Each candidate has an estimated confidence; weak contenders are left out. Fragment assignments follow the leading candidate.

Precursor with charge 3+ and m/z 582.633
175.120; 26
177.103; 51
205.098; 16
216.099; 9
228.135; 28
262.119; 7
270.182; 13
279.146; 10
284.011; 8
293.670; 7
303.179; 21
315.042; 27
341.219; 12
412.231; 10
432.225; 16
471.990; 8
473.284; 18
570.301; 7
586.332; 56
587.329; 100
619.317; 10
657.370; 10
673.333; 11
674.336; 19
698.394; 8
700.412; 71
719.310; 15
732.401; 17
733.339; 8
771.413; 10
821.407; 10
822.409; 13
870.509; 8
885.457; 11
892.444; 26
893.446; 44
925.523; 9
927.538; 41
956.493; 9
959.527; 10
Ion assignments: 586.332 = y(5) | 175.120 = y(1) | 885.457 = y(8) | 657.370 = y(6) | 771.413 = y(7) | 216.099 = b(2) | 956.493 = y(9) | 293.670 = y(5) 2+
Sequence: SQSLTSSVANNAPQSVR (0.90)
Mods: none
Calculated mass: 1744.8704 Da
Intensity explained: 17%
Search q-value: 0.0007
Protein match: EH domain-containing and endocytosis protein 1 (EDE1, P34216)
Protein positions: 1006-1022
Species: Saccharomyces cerevisiae
Precursor neutral mass: 1744.877 Da
Order not fixed by the main ion series: S1-Q2, S3-V8, P13-V16

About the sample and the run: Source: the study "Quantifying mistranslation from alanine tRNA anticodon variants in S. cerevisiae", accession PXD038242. Taxon: Saccharomyces cerevisiae. The peptides come from proteins digested with trypsin. Note that the data were acquired on Orbitrap Eclipse with HCD fragmentation.